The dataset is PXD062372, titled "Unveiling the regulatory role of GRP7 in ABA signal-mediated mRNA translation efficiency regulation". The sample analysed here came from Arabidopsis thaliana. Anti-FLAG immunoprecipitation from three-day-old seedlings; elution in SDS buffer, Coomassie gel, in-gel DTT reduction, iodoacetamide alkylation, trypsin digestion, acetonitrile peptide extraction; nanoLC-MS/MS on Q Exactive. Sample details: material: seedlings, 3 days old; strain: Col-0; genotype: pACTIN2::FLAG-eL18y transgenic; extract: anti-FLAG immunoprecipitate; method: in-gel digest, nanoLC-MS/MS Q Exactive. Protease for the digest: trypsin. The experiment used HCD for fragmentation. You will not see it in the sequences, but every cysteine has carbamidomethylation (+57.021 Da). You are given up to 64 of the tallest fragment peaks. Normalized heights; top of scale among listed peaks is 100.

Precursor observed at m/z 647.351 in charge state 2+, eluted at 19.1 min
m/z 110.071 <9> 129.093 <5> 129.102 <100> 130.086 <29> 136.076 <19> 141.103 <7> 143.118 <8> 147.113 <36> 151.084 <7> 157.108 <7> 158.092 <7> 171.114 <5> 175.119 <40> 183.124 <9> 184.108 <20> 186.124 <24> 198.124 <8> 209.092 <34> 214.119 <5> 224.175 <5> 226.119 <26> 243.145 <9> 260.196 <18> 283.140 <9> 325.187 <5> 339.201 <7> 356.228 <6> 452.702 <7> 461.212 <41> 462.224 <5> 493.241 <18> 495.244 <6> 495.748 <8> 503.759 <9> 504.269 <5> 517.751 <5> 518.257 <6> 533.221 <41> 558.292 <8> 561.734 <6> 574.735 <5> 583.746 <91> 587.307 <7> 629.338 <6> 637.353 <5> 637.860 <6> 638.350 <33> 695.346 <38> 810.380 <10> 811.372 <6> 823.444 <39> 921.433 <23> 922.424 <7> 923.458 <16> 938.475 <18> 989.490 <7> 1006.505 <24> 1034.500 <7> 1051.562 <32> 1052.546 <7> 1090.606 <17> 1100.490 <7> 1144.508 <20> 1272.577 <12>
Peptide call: NKLDHYQILK with a sodium ion in place of a proton (+21.982 Da); the site is not settled
Estimated probability: 90%
Neutral mass: 1292.687 Da
Explained peaks:
m/z 110.071 <9> [imm(H)] 129.093 <5> [n/a] 129.102 <100> [y1-H2O] 130.086 <29> [y1-NH3] 136.076 <19> [imm(Y)] 141.103 <7> [n/a] 143.118 <8> [n/a] 147.113 <36> [y1] 151.084 <7> [n/a] 157.108 <7> [n/a] 158.092 <7> [n/a] 171.114 <5> [n/a] 175.119 <40> [n/a] 183.124 <9> [n/a] 184.108 <20> [n/a] 186.124 <24> [n/a] 198.124 <8> [n/a] 209.092 <34> [n/a] 214.119 <5> [n/a] 224.175 <5> [n/a] 226.119 <26> [b2-NH3] 243.145 <9> [b2] 260.196 <18> [y2] 283.140 <9> [n/a] 325.187 <5> [n/a] 339.201 <7> [b3-NH3] 356.228 <6> [b3] 452.702 <7> [b7-NH3++] 461.212 <41> [b7++] 462.224 <5> [n/a] 493.241 <18> [b4] 495.244 <6> [n/a] 495.748 <8> [n/a] 503.759 <9> [n/a] 504.269 <5> [n/a] 517.751 <5> [b8++] 518.257 <6> [b8++ isotope] 533.221 <41> [n/a] 558.292 <8> [n/a] 561.734 <6> [n/a] 574.735 <5> [n/a] 583.746 <91> [n/a] 587.307 <7> [n/a] 629.338 <6> [n/a] 637.353 <5> [n/a] 637.860 <6> [n/a] 638.350 <33> [prec-H2O++] 695.346 <38> [n/a] 810.380 <10> [n/a] 811.372 <6> [n/a] 823.444 <39> [n/a] 921.433 <23> [b7] 922.424 <7> [n/a] 923.458 <16> [n/a] 938.475 <18> [y7] 989.490 <7> [n/a] 1006.505 <24> [a8] 1034.500 <7> [b8] 1051.562 <32> [y8] 1052.546 <7> [n/a] 1090.606 <17> [n/a] 1100.490 <7> [n/a] 1144.508 <20> [n/a] 1272.577 <12> [n/a]